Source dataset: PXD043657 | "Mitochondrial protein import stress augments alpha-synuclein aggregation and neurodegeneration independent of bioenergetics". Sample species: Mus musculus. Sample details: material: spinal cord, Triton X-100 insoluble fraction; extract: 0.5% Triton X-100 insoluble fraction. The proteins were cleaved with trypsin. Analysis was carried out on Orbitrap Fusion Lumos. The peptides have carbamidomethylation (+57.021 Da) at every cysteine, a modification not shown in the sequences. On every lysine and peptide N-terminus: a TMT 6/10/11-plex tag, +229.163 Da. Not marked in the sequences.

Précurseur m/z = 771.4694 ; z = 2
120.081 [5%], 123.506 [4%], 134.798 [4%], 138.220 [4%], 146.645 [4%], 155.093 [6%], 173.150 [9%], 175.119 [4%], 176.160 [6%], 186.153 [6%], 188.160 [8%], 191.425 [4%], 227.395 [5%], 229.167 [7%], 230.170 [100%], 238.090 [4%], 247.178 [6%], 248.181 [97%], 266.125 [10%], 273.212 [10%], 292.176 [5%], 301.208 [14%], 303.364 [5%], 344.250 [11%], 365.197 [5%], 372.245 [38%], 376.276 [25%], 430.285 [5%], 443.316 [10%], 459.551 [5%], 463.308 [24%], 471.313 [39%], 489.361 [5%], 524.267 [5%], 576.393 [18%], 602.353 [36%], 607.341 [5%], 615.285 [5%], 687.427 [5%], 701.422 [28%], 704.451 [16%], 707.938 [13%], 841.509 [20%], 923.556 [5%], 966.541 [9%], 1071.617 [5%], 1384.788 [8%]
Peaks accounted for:
- y1, 376.28
- y2, 463.31
- y3, 576.39
- y4, 704.45
- y5, 841.51
- y7, 1071.62
- b1, 301.21
- b2, 372.25
- b3, 471.31
- b4, 602.35
- b5, 701.42
- b7, 966.54
- y4-NH3, 687.43
- y6-NH3, 923.56
- a1, 273.21
- a2, 344.25
- a3, 443.32
- HQ internal, 266.13
- tag ion, 230.17
Proposed peptide: AAVMVHQLSK - 0.99
Modifications: only the fixed ones; Elemental formula: C63[13C]8H122N16[15N]2O17S; Explained intensity: 63%; Backbone bonds with an ion: 9 of 9; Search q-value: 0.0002; Source protein: Catenin beta-1 (Ctnnb1, Q02248); Species: Mus musculus; Residues the ladder does not order: none